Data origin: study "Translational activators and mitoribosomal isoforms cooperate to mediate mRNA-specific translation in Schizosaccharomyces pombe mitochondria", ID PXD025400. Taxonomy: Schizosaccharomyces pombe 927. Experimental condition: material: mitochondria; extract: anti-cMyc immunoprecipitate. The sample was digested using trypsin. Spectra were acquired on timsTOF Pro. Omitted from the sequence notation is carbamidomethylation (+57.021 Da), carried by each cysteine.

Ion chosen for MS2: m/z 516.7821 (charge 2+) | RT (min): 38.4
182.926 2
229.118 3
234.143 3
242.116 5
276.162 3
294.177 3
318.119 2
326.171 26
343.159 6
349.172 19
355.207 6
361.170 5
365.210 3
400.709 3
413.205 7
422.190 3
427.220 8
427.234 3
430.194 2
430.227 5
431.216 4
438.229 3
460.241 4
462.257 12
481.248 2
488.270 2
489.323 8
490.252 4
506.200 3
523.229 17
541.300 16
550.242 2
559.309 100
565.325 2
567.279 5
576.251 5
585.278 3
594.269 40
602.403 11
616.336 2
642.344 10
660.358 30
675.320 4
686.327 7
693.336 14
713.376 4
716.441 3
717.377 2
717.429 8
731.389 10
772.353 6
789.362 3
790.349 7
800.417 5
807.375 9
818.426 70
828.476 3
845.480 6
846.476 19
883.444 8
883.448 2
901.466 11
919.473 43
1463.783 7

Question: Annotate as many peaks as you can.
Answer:
* 229.118 = LD internal
* 234.143 = y2+
* 326.171 = PLD internal
* 349.172 = y3+
* 361.170 = TSAT internal
* 400.709 = y8-H2O++
* 413.205 = PLDS internal
* 427.220 = TPLD internal
* 460.241 = y9++
* 462.257 = y4+
* 541.300 = y5-H2O+
* 559.309 = y5+
* 642.344 = y6-H2O+
* 660.358 = y6+
* 731.389 = y7+
* 800.417 = y8-H2O+
* 818.426 = y8+
* 901.466 = y9-H2O+
* 919.473 = y9+

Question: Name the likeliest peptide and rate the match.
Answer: ITSATPLDSK (prob. 99%)

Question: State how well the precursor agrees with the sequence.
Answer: theoretical_mz=516.7822; error=-0.2 ppm.

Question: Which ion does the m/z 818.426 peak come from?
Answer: At m/z 818.426: y8+, corresponding to the last 8 residues (SATPLDSK), charge 1+.

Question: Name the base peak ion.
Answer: m/z 559.309 is due to y5+, that is, the last 5 residues (PLDSK), charge 1+.